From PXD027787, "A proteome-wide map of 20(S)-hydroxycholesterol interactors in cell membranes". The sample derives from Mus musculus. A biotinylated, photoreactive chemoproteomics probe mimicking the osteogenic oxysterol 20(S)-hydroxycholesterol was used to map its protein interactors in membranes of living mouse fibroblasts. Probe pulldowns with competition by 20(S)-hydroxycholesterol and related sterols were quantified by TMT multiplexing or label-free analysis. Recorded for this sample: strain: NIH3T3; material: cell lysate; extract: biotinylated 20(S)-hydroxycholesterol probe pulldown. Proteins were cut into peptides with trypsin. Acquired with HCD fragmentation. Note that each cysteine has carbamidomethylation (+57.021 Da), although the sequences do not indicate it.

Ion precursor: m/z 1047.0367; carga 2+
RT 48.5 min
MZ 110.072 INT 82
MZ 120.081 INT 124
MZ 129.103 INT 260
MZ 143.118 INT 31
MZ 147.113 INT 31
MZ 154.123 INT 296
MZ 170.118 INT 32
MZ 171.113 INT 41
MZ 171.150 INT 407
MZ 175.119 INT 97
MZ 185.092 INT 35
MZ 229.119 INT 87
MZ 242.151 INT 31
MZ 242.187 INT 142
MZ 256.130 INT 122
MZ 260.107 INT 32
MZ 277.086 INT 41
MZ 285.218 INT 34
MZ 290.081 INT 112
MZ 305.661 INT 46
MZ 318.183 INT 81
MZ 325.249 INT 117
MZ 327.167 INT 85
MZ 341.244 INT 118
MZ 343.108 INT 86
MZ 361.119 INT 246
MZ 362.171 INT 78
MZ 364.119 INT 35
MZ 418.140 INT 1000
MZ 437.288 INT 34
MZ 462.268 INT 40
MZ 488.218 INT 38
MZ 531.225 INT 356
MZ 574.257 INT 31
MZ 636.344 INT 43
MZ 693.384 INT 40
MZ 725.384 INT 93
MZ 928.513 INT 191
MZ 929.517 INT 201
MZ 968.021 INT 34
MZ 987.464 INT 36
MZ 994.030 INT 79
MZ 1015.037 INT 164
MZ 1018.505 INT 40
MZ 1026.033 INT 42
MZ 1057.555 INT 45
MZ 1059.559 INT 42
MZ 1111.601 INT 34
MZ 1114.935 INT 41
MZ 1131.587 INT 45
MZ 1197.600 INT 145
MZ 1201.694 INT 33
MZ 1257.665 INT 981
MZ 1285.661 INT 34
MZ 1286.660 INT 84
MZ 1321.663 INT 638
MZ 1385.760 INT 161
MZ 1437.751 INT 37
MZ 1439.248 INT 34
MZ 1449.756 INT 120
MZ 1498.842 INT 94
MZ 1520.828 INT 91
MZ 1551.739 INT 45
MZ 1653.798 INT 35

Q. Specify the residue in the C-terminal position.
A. It is arginine (R).

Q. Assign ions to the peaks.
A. 175.119 -> y1 | 242.151 -> int. AGL | 260.107 -> int. MAG | 290.081 -> b2 | 343.108 -> b3-H2O | 361.119 -> b3 | 418.140 -> b4 | 462.268 -> y4 | 531.225 -> b5 | 693.384 -> y13-CH4SO 2+ | 725.384 -> y13 2+ | 968.021 -> y18 2+ | 1015.037 -> precursor-CH4SO 2+ | 1257.665 -> y12-CH4SO | 1321.663 -> y12 | 1385.760 -> y13-CH4SO | 1449.756 -> y13 | 1498.842 -> y14-CH4SO

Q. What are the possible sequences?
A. [+43.0058]-DMAGLLKPAACTM[+15.9949]LVSSLR (prob. 0.90)

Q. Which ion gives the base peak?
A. m/z 418.140 is identified as b4, representing the first 4 residues (DMAG), charge 1+.